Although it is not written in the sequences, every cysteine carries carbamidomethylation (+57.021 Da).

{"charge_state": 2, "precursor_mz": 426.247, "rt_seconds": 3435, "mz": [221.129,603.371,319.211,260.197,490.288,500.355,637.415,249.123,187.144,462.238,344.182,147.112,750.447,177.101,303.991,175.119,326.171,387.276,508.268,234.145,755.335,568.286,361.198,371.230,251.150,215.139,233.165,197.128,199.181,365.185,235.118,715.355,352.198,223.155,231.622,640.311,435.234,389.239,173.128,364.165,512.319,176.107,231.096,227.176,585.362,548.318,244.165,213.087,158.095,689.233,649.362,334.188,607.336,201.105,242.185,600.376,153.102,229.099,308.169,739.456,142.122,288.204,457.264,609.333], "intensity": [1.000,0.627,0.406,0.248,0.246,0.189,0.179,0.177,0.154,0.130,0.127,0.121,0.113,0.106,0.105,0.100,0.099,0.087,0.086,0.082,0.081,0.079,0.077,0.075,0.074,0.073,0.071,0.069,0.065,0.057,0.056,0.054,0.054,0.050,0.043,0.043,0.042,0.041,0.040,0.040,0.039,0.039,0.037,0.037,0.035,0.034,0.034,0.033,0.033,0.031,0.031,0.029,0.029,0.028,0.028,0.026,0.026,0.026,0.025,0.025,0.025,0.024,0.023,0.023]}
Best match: TFITELK - 99%
Calculated monoisotopic mass: 850.4800 Da; Matched intensity: 53%; Bonds covered: 6 of 6; From protein: 25/26-hydroxycholesterol 7alpha-hydroxylase (CYP7B1, E1BAX6); Protein's organism: Bos taurus; Precursor neutral mass: 850.479 Da
Peak annotations:
y1 147.112
y2 260.197
y3 389.239
y4 490.288
y5 603.371
y6 750.447
b2 249.123
y2-H2O 242.185
y3-H2O 371.230
y5-H2O 585.362
a2 221.129
IT-CO internal 187.144
IT-H2O internal 197.128
TE-H2O internal 213.087
IT internal 215.139
TE internal 231.096
ITE-H2O internal 326.171
ITE internal 344.182
ITEL internal 457.264

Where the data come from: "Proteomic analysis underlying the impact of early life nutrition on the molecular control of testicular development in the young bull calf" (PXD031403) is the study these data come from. The biological source of the sample is Bos taurus. The sample: material: testes parenchyma. The sample was digested using trypsin. These are HCD spectra acquired on Q Exactive.